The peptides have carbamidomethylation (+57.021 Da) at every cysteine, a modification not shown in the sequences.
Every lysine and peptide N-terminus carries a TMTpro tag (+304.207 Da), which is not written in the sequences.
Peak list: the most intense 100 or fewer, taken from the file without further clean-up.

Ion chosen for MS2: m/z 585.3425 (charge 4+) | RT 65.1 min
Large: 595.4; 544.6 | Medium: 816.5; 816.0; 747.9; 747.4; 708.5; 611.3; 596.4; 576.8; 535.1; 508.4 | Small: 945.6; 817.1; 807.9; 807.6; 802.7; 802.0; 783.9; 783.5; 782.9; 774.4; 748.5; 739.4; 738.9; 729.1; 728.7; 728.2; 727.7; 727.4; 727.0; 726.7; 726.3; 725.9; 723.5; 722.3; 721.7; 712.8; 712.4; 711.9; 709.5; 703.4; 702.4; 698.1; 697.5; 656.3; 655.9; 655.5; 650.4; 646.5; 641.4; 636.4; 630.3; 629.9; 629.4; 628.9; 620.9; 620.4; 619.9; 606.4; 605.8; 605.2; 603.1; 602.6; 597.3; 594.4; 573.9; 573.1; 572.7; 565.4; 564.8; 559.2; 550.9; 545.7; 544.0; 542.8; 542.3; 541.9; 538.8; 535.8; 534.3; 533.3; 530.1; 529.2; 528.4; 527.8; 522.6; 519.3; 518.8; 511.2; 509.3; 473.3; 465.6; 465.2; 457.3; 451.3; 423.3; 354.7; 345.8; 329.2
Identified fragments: 451.3 (y1 +K), 508.4 (y2 +G), 595.4 (y3 +S), 708.5 (y4 +I), 697.5 (y10++), 533.3 (b2 +VE), 646.5 (b3 +L), 655.5 (b9++), 711.9 (b10++ +L), 747.4 (b11++ +A), 816.0 (b12++ +H), 544.6 (b12+++), 611.3 (b14+++ +IS), 509.3 (y2 13C), 534.3 (b2 13C), 596.4 (y3 13C), 709.5 (y4 13C)
Suggested sequence: VELQNGHQVLAHISGK (0.99)
Mods: only the fixed ones
Chemical formula: C91[13C]14H174N26[15N]4O29
Explained intensity: 53%
Bonds covered: 10 of 15
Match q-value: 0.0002
Protein: Translation initiation factor IF-1 (infA, A0A291QEA1)
Location: 25-40
Species: Streptomyces formicae
Precursor neutral mass: 2337.341 Da
Order taken from the database: V1-E2, Q4-G6, H7-V9

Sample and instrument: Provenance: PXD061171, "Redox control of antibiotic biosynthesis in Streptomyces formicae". The biological source of the sample is Streptomyces formicae. Experimental condition: material: whole-cell biomass; medium: SFM agar; time: 5 days growth. The peptides result from digestion with trypsin. Instrument and fragmentation method: Orbitrap Eclipse, CID. Expect fragment mass errors of up to 0.5 m/z.